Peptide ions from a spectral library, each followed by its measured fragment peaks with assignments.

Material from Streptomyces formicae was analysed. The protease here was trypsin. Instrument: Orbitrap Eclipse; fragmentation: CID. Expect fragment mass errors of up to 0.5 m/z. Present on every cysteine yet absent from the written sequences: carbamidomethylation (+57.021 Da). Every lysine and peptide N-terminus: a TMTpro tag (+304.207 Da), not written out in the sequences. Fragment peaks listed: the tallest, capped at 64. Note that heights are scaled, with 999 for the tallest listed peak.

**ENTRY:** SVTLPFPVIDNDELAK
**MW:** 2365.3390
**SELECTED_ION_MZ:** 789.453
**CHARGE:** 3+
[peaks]
[451.32,999] y1
[452.30,199] y1 M+1
[491.28,56] b2
[522.34,857] y2
[523.34,287] y2 M+1
[524.31,79]
[573.29,76] b8 2+
[573.98,66]
[587.18,82]
[592.33,109] b3
[611.42,63] y8 2+
[629.88,98]
[630.34,150] b9 2+
[633.44,56]
[635.42,229] y3
[636.23,54] y3 M+1
[686.64,55]
[700.86,59]
[705.46,550] b4
[706.45,251] b4 M+1
[709.41,230] y10 2+
[709.99,238]
[716.37,130]
[729.38,125]
[731.35,266]
[744.96,61]
[749.41,146]
[749.78,77]
[764.54,123] y4
[771.36,77]
[771.88,162]
[773.47,81]
[781.02,74]
[831.38,70]
[831.96,124] y12 2+
[857.93,53]
[858.43,81]
[866.38,164]
[866.93,266] b13 2+
[867.52,156]
[879.47,73] y5
[896.39,58]
[914.91,75]
[922.96,219]
[923.48,500] b14 2+
[924.09,212]
[949.56,643] b6
[950.53,458] b6 M+1
[951.29,60]
[958.44,261]
[958.99,787] b15 2+
[959.52,317]
[1027.46,80]
[1028.40,67]
[1108.49,101] y7
[1109.53,88] y7 M+1
[1140.58,88]
[1141.55,110]
[1145.67,187] b8
[1146.66,185]
[1211.56,67]
[1212.53,78]
[1258.74,113] b9
[1259.75,124]
END
ID confidence: 99%

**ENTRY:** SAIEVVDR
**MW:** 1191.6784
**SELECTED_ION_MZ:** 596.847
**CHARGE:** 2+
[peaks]
[175.05,113] y1
[290.20,294] y2
[291.19,128]
[318.15,68]
[319.18,72]
[337.22,175]
[392.32,75] b1
[402.77,68]
[444.15,73]
[445.20,94] b2-H2O
[451.34,171]
[463.29,108] b2
[488.25,441] y4
[489.25,81] y4 M+1
[490.29,85]
[491.23,99]
[531.24,93]
[532.13,141]
[556.86,140]
[557.20,149]
[561.47,93]
[562.10,82]
[562.87,120]
[563.32,89]
[570.36,130]
[573.75,111]
[574.20,152]
[575.77,242]
[576.39,156] b3
[579.21,101]
[581.76,113]
[582.18,116]
[584.81,209]
[587.81,829] p-H2O 2+
[588.32,93]
[590.81,84]
[603.33,78]
[604.26,72]
[705.43,653] b4
[736.92,88]
[749.38,82]
[751.46,88]
[778.32,97]
[785.42,82]
[787.34,140]
[801.39,80] y7
[804.48,312] b5
[817.34,81]
[843.92,159]
[873.40,130]
[874.41,361]
[875.40,593]
[903.50,188] b6
[963.54,138]
[990.54,85]
[1018.59,999] b7
[1031.55,155]
[1032.49,725]
[1033.50,170]
[1034.61,240]
[1035.60,697]
[1036.61,430]
[1037.55,399]
[1038.58,159]
END
ID confidence: 99%

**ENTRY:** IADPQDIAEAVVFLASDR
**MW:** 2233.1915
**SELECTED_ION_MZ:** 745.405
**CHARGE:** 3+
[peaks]
[290.22,135] y2
[353.16,124]
[377.15,556] y3
[430.23,120] y4-H2O
[445.24,80]
[448.20,658] y4
[449.21,76] y4 M+1
[451.33,104]
[472.74,201] b6 2+
[503.80,75]
[529.29,337]
[529.81,72]
[543.35,76] y5-H2O
[561.34,409] y5
[564.85,306]
[565.38,139]
[604.32,137] b3
[629.36,366] b9 2+
[629.85,126]
[632.34,63]
[662.76,85]
[663.20,59]
[664.30,134]
[664.87,940] b10 2+
[665.44,297]
[671.97,103]
[674.36,71]
[684.90,61]
[690.48,124] y6-H2O
[708.44,570] y6
[709.38,297] y6 M+1
[710.32,130]
[710.68,134]
[714.42,928] b11 2+
[715.02,335]
[718.25,68]
[718.87,118]
[727.18,266]
[727.62,410]
[728.36,116]
[763.27,60]
[763.93,779] b12 2+
[764.46,383]
[789.40,63] y7-H2O
[807.48,365] y7
[808.41,111] y7 M+1
[837.41,878] b13 2+
[837.94,552]
[893.52,59]
[893.99,999] b14 2+
[894.57,659]
[906.55,213] y8
[907.54,71] y8 M+1
[929.56,982] b15 2+
[930.08,664]
[944.55,127] b6
[945.06,60]
[973.02,272] b16 2+
[973.54,190]
[977.52,128] y9
[994.44,72]
[1057.69,111] b7
[1106.58,138] y10
[1177.62,95] y11
END
ID confidence: 99%